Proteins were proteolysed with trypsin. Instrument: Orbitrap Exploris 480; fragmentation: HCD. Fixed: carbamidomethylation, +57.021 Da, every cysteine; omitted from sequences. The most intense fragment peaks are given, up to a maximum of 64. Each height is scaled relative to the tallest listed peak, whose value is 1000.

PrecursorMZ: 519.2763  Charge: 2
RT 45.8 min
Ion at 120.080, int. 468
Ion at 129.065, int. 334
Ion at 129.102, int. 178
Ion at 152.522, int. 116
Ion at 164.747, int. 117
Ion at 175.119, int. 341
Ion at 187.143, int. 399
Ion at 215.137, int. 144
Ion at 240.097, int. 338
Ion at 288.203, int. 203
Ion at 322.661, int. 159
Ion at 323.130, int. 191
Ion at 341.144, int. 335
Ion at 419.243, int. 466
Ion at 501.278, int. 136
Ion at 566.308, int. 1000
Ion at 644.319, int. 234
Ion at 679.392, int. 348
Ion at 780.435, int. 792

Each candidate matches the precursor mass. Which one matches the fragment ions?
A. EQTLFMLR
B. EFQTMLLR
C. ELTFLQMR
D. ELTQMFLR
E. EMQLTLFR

It's A: EQTLFMLR. A count of matched b and y ions gives 6 for A, 2 for B, 1 for C, 3 for D and 1 for E.

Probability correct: 0.99
Matched peaks: 120.080 [immonium F]; 175.119 [y1]; 187.143 [int(TL-CO)]; 215.137 [int(TL)]; 240.097 [b2-H2O]; 288.203 [y2]; 341.144 [b3-H2O]; 419.243 [y3]; 566.308 [y4]; 679.392 [y5]; 780.435 [y6]